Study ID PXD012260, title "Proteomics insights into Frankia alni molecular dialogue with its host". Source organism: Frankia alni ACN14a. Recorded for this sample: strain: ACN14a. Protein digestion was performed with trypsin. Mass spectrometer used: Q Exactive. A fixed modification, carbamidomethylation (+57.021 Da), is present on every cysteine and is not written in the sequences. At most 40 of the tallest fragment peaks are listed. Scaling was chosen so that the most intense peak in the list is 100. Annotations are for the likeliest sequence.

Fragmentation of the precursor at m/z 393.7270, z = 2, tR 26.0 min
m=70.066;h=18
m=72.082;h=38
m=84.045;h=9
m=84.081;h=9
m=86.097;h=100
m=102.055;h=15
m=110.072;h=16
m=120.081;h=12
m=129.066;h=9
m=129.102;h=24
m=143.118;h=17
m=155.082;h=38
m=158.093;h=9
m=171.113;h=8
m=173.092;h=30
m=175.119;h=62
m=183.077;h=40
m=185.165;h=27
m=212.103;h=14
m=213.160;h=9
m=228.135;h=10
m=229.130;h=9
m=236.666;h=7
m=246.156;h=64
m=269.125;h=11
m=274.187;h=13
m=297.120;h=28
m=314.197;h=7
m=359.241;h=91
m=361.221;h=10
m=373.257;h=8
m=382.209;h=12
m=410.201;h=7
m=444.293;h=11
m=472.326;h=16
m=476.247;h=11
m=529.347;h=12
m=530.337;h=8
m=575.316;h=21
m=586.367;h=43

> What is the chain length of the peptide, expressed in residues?
Residues: 8.

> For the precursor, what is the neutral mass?
It comes to 785.439 Da, via (m/z − 1.00728) × 2.

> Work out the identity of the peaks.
{"175.119": "y1", "246.156": "y2", "359.241": "y3", "472.326": "y4", "236.666": "y4++", "529.347": "y5", "586.367": "y6", "158.093": "y1-NH3", "229.130": "y2-NH3", "183.077": "b2-H2O", "297.120": "b4-H2O", "410.201": "b5-H2O", "102.055": "a1", "173.092": "a2", "129.066": "AG internal", "143.118": "GL-CO internal", "171.113": "GL internal", "228.135": "GGL internal", "84.045": "imm E-H2O", "86.097": "imm L/I"}

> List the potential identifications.
EAGGLLAR
Probability: 99%